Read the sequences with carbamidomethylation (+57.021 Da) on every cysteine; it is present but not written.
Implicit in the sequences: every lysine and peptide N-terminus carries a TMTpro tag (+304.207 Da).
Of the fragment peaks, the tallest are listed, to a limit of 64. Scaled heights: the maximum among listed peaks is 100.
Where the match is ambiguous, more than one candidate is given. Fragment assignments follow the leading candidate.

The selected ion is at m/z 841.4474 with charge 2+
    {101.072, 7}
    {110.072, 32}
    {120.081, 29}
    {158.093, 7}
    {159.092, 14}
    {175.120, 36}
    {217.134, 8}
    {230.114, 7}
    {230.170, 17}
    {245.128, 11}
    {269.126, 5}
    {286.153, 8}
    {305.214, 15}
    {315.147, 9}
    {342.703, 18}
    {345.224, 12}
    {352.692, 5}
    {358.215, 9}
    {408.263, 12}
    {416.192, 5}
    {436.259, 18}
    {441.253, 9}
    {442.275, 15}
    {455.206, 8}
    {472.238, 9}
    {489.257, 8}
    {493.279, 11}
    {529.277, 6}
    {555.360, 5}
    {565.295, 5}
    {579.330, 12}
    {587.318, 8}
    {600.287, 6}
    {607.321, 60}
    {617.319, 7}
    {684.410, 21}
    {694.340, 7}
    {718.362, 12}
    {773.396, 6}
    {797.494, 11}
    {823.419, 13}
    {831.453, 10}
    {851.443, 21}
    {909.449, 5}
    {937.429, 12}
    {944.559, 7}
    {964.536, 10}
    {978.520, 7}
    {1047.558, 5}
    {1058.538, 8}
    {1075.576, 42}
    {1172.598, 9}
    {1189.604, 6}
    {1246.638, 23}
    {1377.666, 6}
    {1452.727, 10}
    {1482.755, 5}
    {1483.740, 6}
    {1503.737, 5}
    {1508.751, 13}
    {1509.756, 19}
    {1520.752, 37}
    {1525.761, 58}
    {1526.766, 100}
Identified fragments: 175.120 (y1+) | 489.257 (y3+) | 617.319 (y4+) | 718.362 (y5+) | 831.453 (y6+) | 978.520 (y7+) | 1075.576 (y8+) | 1189.604 (y9+) | 1246.638 (y10+) | 436.259 (b1+) | 493.279 (b2+) | 607.321 (b3+) | 851.443 (b5+) | 964.536 (b6+) | 158.093 (y1-NH3+) | 286.153 (y2-NH3+) | 472.238 (y3-NH3+) | 600.287 (y4-NH3+) | 1058.538 (y8-NH3+) | 529.277 (y8-H2O++) | 1172.598 (y9-NH3+) | 1047.558 (b7-H2O+) | 408.263 (a1+) | 579.330 (a3+) | 217.134 (internal PF-CO) | 230.114 (internal TQ) | 245.128 (internal PF) | 269.126 (internal GNP) | 315.147 (internal QW) | 358.215 (internal PFL) | 416.192 (internal TQW) | 587.318 (internal PFLTQ) | 773.396 (internal PFLTQW) | 101.072 (Q immonium) | 120.081 (F immonium) | 159.092 (W immonium) | 305.214 (tag ion)
Shortlist: {"MGNPFLTQWQR": 0.99}
Mods: only the fixed ones
Molecular formula: C70[13C]7H117N19[15N]2O19S
Explained intensity: 51%
Bonds covered: 9 of 10
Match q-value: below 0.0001
Precursor neutral mass: 1680.880 Da
Residues the ladder does not order: W9-Q10

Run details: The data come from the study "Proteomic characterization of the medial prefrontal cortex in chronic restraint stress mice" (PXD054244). The biological material was derived from Mus musculus. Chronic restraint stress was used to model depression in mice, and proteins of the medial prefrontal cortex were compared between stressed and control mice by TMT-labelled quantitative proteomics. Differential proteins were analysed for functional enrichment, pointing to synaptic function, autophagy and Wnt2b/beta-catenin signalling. Conditions of this sample: material: medial prefrontal cortex. Proteins were cut into peptides with trypsin. Spectrometer: Orbitrap Fusion Lumos.